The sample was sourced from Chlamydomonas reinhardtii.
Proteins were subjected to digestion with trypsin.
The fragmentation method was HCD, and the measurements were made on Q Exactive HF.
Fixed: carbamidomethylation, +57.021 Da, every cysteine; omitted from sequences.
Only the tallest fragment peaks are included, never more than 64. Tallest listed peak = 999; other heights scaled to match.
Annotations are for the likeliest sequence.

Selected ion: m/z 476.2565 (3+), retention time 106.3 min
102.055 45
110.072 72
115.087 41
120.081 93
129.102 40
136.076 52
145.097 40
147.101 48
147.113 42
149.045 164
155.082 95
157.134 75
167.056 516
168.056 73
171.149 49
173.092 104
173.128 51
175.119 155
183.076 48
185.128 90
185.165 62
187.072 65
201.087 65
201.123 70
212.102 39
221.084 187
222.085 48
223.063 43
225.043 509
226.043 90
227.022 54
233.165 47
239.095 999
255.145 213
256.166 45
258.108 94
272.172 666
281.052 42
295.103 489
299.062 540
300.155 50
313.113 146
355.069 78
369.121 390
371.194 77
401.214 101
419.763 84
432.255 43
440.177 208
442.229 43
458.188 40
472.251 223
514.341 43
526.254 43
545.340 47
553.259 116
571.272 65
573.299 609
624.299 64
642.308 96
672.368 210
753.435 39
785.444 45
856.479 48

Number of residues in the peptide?
14 residues.

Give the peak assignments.
175.119 (y1), 272.172 (y2), 401.214 (y3), 472.251 (y4), 573.299 (y5), 672.368 (y6), 785.444 (y7), 201.087 (b2), 458.188 (b5), 571.272 (b6), 642.308 (b7), 255.145 (y2-NH3), 183.076 (b2-H2O), 440.177 (b5-H2O), 553.259 (b6-H2O), 624.299 (b7-H2O), 102.055 (a1), 173.092 (a2), 256.166 (internal ALA), 258.108 (internal AAD), 300.155 (internal DAL), 371.194 (internal ADAL)

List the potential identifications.
EAADALALVTAEPR
Estimated probability: 99%

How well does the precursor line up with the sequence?
Calculated m/z 476.2561 implies an error of +0.9 ppm.

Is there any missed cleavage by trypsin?
Missed cleavages: none.

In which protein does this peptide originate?
Flagellar radial spoke protein 2 (RSP2, Q6UBQ3), residues 91 to 104.

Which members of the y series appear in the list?
y1, y2, y3, y4, y5, y6 and y7.